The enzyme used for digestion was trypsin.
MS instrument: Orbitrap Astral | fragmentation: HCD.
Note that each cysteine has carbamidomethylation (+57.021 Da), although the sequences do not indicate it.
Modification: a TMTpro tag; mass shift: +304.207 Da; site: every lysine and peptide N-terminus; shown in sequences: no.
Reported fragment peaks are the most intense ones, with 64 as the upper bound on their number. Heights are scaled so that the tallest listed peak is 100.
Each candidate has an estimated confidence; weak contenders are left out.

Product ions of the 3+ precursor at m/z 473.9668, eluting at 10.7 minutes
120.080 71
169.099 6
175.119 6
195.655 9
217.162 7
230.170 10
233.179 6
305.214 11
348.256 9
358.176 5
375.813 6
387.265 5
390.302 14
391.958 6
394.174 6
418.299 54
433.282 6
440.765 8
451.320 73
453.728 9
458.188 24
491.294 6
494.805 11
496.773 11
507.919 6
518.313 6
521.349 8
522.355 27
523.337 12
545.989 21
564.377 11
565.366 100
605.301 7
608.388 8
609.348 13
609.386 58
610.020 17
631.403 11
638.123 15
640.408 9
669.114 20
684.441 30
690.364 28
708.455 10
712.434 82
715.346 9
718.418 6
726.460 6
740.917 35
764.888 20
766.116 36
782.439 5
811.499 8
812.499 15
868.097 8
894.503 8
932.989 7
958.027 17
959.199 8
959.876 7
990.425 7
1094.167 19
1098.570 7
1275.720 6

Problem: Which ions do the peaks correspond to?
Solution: 451.320 y_1 +K, 522.355 y_2 +A, 609.386 y_3 +S, 708.455 y_4 +V, 418.299 b_1 +I, 565.366 b_2 +F, 712.434 b_3 +F, 811.499 b_4 +V, 390.302 a_1, 684.441 a_3, 120.080 immonium F, 305.214 intact tag

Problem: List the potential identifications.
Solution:
* IFFVSAK 0.99

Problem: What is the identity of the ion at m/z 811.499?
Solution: The ion observed at m/z 811.499 is b_4. It represents the first 4 residues (IFFV), charge 1+.

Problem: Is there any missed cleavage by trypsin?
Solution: No, none.